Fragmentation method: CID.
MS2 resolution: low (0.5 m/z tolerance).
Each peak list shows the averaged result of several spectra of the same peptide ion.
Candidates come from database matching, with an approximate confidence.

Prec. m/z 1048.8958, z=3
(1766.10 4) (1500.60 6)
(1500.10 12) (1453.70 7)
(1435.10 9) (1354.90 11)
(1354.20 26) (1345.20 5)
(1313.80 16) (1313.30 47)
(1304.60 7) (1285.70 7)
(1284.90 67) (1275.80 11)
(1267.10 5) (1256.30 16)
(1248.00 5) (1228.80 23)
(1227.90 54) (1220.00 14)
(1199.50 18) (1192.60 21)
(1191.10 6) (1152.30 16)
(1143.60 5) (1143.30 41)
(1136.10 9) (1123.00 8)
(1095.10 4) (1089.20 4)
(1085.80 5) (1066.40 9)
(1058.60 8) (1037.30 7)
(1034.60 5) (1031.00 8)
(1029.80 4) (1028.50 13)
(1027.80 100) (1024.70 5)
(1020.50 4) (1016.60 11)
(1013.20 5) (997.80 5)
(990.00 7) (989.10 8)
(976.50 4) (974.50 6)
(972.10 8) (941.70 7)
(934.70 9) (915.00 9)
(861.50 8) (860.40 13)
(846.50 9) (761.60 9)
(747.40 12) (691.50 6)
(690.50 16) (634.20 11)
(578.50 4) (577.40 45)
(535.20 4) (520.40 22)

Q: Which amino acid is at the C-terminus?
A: Lysine [K].

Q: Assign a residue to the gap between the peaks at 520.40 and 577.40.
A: The difference is 57.00, which corresponds to glycine (G), residue mass 57.02.

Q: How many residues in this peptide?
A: Residue count: 29.

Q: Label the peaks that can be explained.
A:
- 520.40: y4
- 577.40: y5
- 761.60: y7
- 846.50: y16++
- 915.00: y17++
- 972.10: y18++
- 1028.50: y19++
- 1085.80: y20++
- 1143.30: y21++
- 1199.50: y22++
- 1256.30: y23++
- 1354.20: y25++
- 974.50: y27+++
- 535.20: b5
- 634.20: b6
- 860.40: b8
- 1453.70: b13
- 1766.10: b16
- 1136.10: b21++
- 1192.60: b22++
- 1227.90: b23++
- 1284.90: b24++
- 1313.30: b25++
- 1500.10: b28++
- 1345.20: y25-H2O++
- 1275.80: b24-H2O++
- 690.50: y6 or y13++
- 747.40: b7 or y14++
- 578.50: y5 13C
- 861.50: b8 13C

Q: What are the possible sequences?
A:
1) Q(-17.03)IVNPVLLDNLNHPTNGGLYDLALGPYLK, probability 0.99

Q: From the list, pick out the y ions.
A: y4, y5, y7, y16, y17, y18, y19, y20, y21, y22, y23, y25 and y27.

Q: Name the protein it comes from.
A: DNA-directed RNA polymerase I subunit rpa1 (rpa1, P15398), residues 31 to 59.